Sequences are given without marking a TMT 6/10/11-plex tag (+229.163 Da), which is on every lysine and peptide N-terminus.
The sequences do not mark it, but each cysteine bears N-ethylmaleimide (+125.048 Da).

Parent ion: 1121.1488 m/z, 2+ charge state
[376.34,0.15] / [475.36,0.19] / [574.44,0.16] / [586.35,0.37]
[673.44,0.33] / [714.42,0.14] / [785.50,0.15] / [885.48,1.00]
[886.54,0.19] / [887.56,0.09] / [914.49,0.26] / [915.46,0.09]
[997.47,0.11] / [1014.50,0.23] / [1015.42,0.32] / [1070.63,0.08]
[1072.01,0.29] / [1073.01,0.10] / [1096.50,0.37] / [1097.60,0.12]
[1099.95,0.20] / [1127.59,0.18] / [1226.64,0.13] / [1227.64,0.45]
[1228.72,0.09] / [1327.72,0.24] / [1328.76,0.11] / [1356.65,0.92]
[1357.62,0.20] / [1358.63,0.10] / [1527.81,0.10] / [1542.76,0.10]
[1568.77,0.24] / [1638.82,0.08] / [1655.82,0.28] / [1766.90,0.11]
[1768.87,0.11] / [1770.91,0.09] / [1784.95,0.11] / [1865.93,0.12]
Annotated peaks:
y1 376.34
y2 475.36
y3 574.44
b3 586.35
y4 673.44
b4 714.42
b5 785.50
y6 885.48
b6 914.49
b6+i 915.46
b7-18 or y7-17 997.47
y7 1014.50
b7 1015.42
b8-18 1096.50
y8 1127.59
y9 1226.64
b9 1227.64
b9+i 1228.72
y10 1327.72
y10+i 1328.76
b10 1356.65
b10+i 1357.62
y12 1527.81
b12 1568.77
y13-17 1638.82
y13 1655.82
b14 1766.90
y14 1770.91
b15 1865.93
Proposed peptide: QLDQAETVLEPDVVVK
Assignment confidence: secure, 99%
Modifications: only the fixed ones | Formula: C94[13C]8H171N21[15N]2O32 | Mass error: +7.2 ppm | Explained intensity: 83% | Backbone bonds with an ion: 13 of 15 | Protein match: Selenoprotein S (Selenos, Q9BCZ4) | Organism: Mus musculus | Precursor neutral mass: 2240.283 Da | Order not fixed by the main ion series: Q1-L2, P11-D12

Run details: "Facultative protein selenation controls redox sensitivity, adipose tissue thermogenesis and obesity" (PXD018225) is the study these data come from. Sample species: Mus musculus. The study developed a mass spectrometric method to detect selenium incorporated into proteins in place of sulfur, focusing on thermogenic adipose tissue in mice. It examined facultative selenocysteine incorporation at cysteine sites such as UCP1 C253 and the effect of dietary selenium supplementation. Enzyme used for proteolysis: trypsin. Instrument used: LTQ Orbitrap Velos. Fragmentation used: CID. Low-resolution MS/MS; allow 0.5 m/z on fragment masses.